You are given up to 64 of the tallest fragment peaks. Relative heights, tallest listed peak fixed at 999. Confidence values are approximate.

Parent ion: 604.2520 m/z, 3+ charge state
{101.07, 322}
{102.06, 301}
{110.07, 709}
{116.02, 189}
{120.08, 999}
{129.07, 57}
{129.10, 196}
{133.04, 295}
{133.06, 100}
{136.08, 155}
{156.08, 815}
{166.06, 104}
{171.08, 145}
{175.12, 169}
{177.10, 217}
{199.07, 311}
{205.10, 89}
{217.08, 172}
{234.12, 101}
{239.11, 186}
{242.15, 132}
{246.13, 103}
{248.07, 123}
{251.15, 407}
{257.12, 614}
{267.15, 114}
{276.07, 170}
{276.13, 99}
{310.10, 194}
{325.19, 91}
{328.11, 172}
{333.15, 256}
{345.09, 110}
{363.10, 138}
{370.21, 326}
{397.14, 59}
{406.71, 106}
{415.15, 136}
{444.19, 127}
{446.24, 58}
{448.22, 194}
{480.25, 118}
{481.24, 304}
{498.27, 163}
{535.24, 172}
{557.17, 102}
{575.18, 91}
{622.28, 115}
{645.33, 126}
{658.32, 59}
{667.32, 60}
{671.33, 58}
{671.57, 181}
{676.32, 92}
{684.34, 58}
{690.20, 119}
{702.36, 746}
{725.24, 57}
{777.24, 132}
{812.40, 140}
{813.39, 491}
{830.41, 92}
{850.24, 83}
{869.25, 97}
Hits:
  ESESC[+57.0215]DC[+57.0215]LQGFQLTH | 99%
Formula: C73H111N21O29S2
Precursor error: +2.4 ppm
Observed mass: 1809.734 Da
Peaks accounted for: Imm-F at 120.08 | y1 at 156.08 | y6 at 702.36 | Imm-H at 110.07 | y2 at 257.12 | y7-17 at 813.39 | y3 at 370.21 | Imm-Q at 101.07 | b2-18 at 199.07 | y4-17 at 481.24 | a1 at 102.06 | Imm-C(cam) at 133.04 | internal QGF at 333.15 | internal GF-28 at 177.10 | y2-18 at 239.11 | b3-18 at 328.11 | b2 at 217.08 | internal C[+57.0215]D at 276.07 | y4 at 498.27 | y7-18 at 812.40 | internal SC[+57.0215]D at 363.10 | b4-18 at 415.15 | internal LQ at 242.15 | y5 at 645.33 | internal SC[+57.0215] at 248.07 | b6-18 at 690.20 | y4-18 at 480.25 | internal SC[+57.0215]D-18 at 345.09 | y7-18^2 at 406.71 | internal FQ at 276.13 | y7 at 830.41 | b5-18 at 575.18 | internal GF at 205.10 | b7-18 at 850.24 | internal LQGF at 446.24 | y6-18 at 684.34 | y2^2 at 129.07

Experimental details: The sample originates from Homo sapiens. Recorded for this sample: material: formalin-fixed paraffin-embedded tumor tissue; clinical group: diffuse large B-cell lymphoma; mixed: patient tumor and super-SILAC cell line standard; extract: tryptic peptides, strong anion exchange fractionation. Fragmentation by HCD.